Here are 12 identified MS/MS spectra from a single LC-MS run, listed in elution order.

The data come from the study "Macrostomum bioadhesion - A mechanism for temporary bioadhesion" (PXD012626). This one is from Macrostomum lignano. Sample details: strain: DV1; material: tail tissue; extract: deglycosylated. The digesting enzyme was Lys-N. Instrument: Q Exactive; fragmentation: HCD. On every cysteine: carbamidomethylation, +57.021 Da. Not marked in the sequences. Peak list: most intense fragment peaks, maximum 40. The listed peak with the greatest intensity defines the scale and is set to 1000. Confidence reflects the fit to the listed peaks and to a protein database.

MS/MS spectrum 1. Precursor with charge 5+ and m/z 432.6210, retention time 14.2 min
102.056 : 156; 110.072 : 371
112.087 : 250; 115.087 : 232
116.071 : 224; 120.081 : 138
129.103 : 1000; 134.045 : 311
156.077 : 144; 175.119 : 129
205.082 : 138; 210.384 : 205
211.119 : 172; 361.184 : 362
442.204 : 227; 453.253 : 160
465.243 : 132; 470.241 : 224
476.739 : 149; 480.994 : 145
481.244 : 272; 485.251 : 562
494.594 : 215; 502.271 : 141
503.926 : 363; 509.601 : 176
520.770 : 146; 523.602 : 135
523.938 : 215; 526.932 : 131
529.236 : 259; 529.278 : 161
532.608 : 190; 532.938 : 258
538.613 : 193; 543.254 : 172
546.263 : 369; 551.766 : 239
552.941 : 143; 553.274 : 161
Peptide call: KRAM[Oxidation]PRTEAPRDTSNARAD, 0.90
Chemical formula: C85H147N33O31S
Fragment ions: y1 134.045, y2 205.082, y3 361.184, y5 546.263, y10++ 551.766, y15+++ 552.941, b9++ 529.278, b13+++ 509.601, b14+++ 538.613, y5-NH3 529.236, y10-NH3++ 543.254, b8-NH3++ 485.251, b9-NH3++ 520.770, E immonium 102.056, R-NH3 immonium 112.087, y15+++ M+1 553.274

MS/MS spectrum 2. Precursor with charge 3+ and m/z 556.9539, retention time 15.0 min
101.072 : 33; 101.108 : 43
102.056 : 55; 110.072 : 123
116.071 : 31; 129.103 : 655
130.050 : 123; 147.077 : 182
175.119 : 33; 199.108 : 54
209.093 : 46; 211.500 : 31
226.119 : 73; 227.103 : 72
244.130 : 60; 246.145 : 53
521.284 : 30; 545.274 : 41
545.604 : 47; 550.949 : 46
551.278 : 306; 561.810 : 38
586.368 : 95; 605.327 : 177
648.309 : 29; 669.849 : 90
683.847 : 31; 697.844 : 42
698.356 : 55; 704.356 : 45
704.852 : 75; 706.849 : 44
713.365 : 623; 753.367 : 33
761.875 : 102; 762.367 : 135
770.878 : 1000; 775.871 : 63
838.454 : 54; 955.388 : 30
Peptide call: KDSESAGRHDRIAVQ, 0.99
Chemical formula: C67H113N25O25
Fragment ions: y1 147.077, y2 246.145, y5 586.368, y7 838.454, y10++ 561.810, y11++ 605.327, y12++ 669.849, y13++ 713.365, y14++ 770.878, b2 244.130, y1-NH3 130.050, y13-H2O++ 704.356, y13-NH3++ 704.852, y14-NH3++ 762.367, b2-H2O 226.119, b2-NH3 227.103, a1 101.108, precursor-H2O+++ 550.949, precursor-NH3+++ 551.278, Q immonium 101.072, E immonium 102.056, H immonium 110.072

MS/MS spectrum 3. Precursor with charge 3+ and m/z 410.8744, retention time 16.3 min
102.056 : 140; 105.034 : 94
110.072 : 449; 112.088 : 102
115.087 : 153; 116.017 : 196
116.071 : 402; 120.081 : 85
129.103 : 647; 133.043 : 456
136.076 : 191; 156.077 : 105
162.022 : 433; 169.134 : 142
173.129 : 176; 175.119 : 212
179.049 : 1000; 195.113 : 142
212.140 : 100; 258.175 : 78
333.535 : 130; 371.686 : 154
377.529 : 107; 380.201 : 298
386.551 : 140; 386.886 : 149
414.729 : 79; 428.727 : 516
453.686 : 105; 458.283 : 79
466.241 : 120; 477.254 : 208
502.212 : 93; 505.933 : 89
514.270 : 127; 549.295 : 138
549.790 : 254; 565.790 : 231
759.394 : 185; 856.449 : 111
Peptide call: KVRCTNPPVC, 0.90
Chemical formula: C50H87N17O15S2
Fragment ions: y1 179.049, b6 759.394, b6++ 380.201, b7 856.449, b7++ 428.727, b8++ 477.254, b6-NH3++ 371.686, R-NH3 immonium 112.088, C(cam) immonium 133.043

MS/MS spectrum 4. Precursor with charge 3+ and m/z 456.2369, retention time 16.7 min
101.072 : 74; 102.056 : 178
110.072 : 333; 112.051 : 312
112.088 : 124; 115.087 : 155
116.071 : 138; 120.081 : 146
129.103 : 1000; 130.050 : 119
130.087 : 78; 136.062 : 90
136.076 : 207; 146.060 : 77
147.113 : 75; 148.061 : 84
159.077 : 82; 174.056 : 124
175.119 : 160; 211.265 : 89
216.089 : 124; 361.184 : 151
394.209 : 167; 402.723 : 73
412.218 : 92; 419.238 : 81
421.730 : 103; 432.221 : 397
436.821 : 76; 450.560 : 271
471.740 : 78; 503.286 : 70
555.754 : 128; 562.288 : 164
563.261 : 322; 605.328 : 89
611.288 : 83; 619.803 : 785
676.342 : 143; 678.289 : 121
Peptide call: KKRFEDMAARD, 0.99
Chemical formula: C57H95N19O18S
Fragment ions: y3 361.184, y4 432.221, y5 563.261, y6 678.289, y9++ 555.754, y10++ 619.803, b2++ 129.103, b6++ 402.723, y10-NH3++ 611.288, b6-NH3++ 394.209, precursor-NH3+++ 450.560, E immonium 102.056, R-NH3 immonium 112.088, F immonium 120.081

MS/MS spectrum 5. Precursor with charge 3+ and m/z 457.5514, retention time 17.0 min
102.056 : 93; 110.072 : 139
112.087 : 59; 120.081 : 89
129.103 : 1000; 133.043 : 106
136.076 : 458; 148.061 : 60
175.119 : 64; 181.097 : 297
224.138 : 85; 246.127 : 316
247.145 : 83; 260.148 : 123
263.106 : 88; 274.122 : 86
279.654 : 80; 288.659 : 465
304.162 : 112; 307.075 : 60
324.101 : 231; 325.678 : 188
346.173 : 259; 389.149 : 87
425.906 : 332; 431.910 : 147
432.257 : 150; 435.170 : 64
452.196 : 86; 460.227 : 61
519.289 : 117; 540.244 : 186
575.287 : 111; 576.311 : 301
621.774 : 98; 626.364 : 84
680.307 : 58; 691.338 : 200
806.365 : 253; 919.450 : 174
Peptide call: KYCLDDGSKRE, 0.99
Chemical formula: C56H91N17O21S
Protein match: ADF-H domain-containing protein (BOX15_Mlig023025g2, A0A267GWC8)
Fragment ions: y1 148.061, y2 304.162, y3 432.257, y4 519.289, y4++ 260.148, y5 576.311, y5++ 288.659, y6 691.338, y6++ 346.173, y7 806.365, y8 919.450, y8++ 460.227, y9++ 540.244, y10++ 621.774, b3 452.196, b5 680.307, y5-H2O++ 279.654, b3-NH3 435.170, internal CL-CO 246.127, internal CL 274.122, internal YC 324.101, internal CLD 389.149, E immonium 102.056, R-NH3 immonium 112.087, C(cam) immonium 133.043, Y immonium 136.076

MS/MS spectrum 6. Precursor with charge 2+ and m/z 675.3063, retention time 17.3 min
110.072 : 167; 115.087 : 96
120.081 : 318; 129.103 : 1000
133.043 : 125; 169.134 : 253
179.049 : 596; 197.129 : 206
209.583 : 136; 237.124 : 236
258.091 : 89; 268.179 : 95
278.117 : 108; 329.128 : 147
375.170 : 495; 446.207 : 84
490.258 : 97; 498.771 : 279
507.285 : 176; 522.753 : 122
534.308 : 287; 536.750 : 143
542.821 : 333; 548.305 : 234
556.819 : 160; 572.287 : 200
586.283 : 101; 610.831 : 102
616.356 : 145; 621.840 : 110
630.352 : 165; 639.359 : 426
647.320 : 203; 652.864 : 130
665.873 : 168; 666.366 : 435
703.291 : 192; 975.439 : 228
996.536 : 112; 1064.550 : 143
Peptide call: KTECKPCAPVC, 0.99
Chemical formula: C54H92N16O18S3
Protein match: IGFBP N-terminal domain-containing protein (A0A1I8HLG2)
Fragment ions: y1 179.049, y2 278.117, y3 375.170, y4 446.207, y6 703.291, b5 647.320, b8 975.439, b9++ 536.750, b10++ 586.283, internal PCA 329.128, C(cam) immonium 133.043

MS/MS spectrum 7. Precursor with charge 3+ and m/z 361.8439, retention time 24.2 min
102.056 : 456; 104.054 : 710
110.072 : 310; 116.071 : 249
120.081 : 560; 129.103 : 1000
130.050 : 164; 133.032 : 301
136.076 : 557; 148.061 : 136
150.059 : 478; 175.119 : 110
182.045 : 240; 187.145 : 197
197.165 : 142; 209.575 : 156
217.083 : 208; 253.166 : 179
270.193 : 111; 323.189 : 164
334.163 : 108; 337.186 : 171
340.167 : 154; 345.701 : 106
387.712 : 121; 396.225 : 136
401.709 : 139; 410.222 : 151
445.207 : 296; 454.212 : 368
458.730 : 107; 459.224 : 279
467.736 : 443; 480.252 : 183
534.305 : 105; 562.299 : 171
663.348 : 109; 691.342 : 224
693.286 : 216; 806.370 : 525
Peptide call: KLRYEEDM, 0.90
Chemical formula: C46H74N12O16S
Fragment ions: y1 150.059, b5++ 345.701, b6++ 410.222, b7++ 467.736, b5-NH3++ 337.186, b6-NH3++ 401.709, b7-H2O++ 458.730, b7-NH3++ 459.224, internal LRYE 562.299, E immonium 102.056, M immonium 104.054, Y immonium 136.076

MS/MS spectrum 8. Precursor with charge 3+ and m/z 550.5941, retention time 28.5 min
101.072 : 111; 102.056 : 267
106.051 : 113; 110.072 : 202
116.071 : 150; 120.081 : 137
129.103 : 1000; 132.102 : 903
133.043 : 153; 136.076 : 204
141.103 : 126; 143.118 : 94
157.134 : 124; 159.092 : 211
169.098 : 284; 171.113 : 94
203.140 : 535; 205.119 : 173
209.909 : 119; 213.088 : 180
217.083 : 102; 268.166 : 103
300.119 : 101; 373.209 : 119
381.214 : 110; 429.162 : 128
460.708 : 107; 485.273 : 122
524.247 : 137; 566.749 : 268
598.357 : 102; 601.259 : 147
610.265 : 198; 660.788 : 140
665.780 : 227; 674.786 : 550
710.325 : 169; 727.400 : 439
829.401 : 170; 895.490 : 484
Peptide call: KCTRDVCPDSEVAL, 0.90
Chemical formula: C66H112N20O25S2
Fragment ions: y1 132.102, y2 203.140, b7++ 460.708, b9++ 566.749, b10++ 610.265, b11++ 674.786, b10-H2O++ 601.259, b11-H2O++ 665.780, internal PDS 300.119, internal PDSE 429.162, E immonium 102.056, C(cam) immonium 133.043

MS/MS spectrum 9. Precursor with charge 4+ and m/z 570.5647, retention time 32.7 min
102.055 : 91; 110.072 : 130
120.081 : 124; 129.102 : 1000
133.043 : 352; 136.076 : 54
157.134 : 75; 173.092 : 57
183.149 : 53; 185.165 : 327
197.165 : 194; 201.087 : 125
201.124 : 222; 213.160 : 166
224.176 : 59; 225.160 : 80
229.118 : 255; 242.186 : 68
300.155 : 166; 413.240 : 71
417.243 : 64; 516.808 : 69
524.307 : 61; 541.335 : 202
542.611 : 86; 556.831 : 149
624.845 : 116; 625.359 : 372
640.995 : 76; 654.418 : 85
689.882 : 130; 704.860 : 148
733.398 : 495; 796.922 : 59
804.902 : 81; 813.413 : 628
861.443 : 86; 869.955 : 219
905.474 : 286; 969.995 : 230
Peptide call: KLVEALCSEHGVRLVRVDQA, 0.99
Chemical formula: C97H167N31O30S
Fragment ions: y10++ 556.831, y11++ 625.359, y11+++ 417.243, y12++ 689.882, y13++ 733.398, y14++ 813.413, y14+++ 542.611, y15++ 869.955, y16++ 905.474, y17++ 969.995, b2 242.186, b5 541.335, b6 654.418, y2-NH3 201.087, y14-NH3++ 804.902, y15-NH3++ 861.443, b2-H2O 224.176, b2-NH3 225.160, b5-NH3 524.307, internal LV-CO 185.165, internal VE-CO 201.124, internal LV 213.160, internal VE 229.118, internal VEA 300.155, internal LVEA 413.240, E immonium 102.055, H immonium 110.072, C(cam) immonium 133.043

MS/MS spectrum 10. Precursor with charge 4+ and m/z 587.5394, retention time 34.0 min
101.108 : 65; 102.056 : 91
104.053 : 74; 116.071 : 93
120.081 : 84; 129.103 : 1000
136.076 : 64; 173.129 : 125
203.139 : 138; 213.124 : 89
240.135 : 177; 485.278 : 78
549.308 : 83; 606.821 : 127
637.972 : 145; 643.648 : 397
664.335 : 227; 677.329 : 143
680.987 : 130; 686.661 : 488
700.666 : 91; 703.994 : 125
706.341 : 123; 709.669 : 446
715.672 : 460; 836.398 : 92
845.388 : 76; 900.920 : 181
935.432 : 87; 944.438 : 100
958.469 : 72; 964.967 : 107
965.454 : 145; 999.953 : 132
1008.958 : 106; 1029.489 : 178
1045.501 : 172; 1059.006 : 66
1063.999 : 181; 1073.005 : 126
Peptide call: KENQIRSLQDDMARQDESIA, 0.90
Chemical formula: C94H159N31O37S
Fragment ions: y2 203.139, y18++ 1045.501, b8++ 485.278, b9++ 549.308, b10++ 606.821, b11++ 664.335, b16++ 964.967, b16+++ 643.648, b17++ 1029.489, b17+++ 686.661, b18++ 1073.005, b18+++ 715.672, b2-H2O 240.135, b18-H2O++ 1063.999, a1 101.108, E immonium 102.056, M immonium 104.053

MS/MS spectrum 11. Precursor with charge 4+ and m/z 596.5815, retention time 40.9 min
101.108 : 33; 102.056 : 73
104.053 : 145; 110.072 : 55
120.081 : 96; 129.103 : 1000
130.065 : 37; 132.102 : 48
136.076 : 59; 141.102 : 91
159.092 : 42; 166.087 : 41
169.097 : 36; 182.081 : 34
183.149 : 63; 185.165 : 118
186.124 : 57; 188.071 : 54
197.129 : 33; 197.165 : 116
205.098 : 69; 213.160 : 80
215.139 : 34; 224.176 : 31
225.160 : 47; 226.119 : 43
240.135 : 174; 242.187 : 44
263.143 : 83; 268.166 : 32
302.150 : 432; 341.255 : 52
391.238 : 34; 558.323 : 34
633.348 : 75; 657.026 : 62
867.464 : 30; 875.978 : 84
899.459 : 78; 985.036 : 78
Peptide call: KIVINKDQNRLSPDEIEKMI, 0.90
Chemical formula: C103H179N29O33S
Fragment ions: y1 132.102, y2 263.143, y3 391.238, b2 242.187, b3 341.255, b15++ 875.978, y15-H2O++ 899.459, b2-H2O 224.176, b2-NH3 225.160, b15-NH3++ 867.464, a1 101.108, E immonium 102.056, M immonium 104.053

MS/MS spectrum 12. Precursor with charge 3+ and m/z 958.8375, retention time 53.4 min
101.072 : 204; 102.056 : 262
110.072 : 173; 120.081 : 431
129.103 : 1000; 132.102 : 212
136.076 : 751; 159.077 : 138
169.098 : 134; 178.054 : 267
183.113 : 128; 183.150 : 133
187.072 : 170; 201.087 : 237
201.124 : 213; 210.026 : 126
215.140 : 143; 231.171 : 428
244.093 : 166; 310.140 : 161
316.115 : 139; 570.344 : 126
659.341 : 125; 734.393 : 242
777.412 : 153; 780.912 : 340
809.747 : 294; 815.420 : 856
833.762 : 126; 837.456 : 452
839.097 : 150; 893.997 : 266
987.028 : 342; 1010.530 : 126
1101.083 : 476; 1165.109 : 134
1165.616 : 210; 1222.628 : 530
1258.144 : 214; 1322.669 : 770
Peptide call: KALEELRSLVAEYRAAGDLDQDAEVL, 0.90
Chemical formula: C124H204N34O44
Fragment ions: y1 132.102, y2 231.171, b10++ 570.344, b18++ 987.028, b20++ 1101.083, b21++ 1165.109, b22++ 1222.628, b23++ 1258.144, b24++ 1322.669, b2-NH3 183.113, internal AGD 244.093, internal DAE 316.115, Q immonium 101.072, E immonium 102.056, Y immonium 136.076, b21++ M+1 1165.616